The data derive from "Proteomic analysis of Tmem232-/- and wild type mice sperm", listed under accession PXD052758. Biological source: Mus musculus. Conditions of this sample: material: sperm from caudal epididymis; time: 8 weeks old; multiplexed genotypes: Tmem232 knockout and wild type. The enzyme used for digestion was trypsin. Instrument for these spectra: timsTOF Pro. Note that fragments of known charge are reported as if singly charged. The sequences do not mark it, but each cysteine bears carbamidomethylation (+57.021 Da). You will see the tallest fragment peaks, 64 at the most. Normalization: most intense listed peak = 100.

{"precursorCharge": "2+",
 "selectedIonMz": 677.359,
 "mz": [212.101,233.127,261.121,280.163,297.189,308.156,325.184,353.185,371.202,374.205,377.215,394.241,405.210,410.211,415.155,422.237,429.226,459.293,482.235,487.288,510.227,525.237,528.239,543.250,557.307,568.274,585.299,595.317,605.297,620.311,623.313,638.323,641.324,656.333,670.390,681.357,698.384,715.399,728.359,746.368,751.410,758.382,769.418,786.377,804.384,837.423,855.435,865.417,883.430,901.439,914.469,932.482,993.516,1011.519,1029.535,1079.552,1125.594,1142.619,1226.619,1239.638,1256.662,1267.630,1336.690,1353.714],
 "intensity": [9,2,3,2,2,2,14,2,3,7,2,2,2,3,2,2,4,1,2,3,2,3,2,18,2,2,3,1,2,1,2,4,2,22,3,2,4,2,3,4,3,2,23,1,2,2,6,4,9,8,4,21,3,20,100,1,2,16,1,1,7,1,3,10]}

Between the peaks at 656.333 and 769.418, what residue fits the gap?
Gap of 113.085 observed, consistent with residue mass 113.084 for leucine or isoleucine (L/I).

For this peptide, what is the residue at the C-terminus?
Lysine, K.

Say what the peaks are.
371.202,y(3)
543.250,y(5)
656.333,y(6)
769.418,y(7)
932.482,y(8)
1029.535,y(9)
1142.619,y(10)
1256.662,y(11)
212.101,b(2)
325.184,b(3)
422.237,b(4)
585.299,b(5)
698.384,b(6)
410.211,y(4)-H2O
525.237,y(5)-H2O
638.323,y(6)-H2O
751.410,y(7)-H2O
914.469,y(8)-H2O
1011.519,y(9)-H2O
1125.594,y(10)-NH3
1239.638,y(11)-NH3
620.311,y(11)-NH3(2+)
308.156,b(3)-NH3
405.210,b(4)-NH3
568.274,b(5)-NH3
681.357,b(6)-NH3
297.189,a(3)
394.241,a(4)
557.307,a(5)
670.390,a(6)
1353.714,parent
233.127,internal PY-CO
261.121,internal PY
374.205,internal LPY
487.288,internal LPYL

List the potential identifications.
PNLPYLIDGSHK
P(correct): 0.99
Runners-up: -

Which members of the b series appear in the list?
b2, b3, b4, b5 and b6.

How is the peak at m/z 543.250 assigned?
That peak, m/z 543.250, is y(5): the last 5 residues (DGSHK), charge 1+.

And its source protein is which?
Glutathione S-transferase Mu 3 (Gstm3, P19639), residues 58 to 69; it is shared, with other genes numbering 6.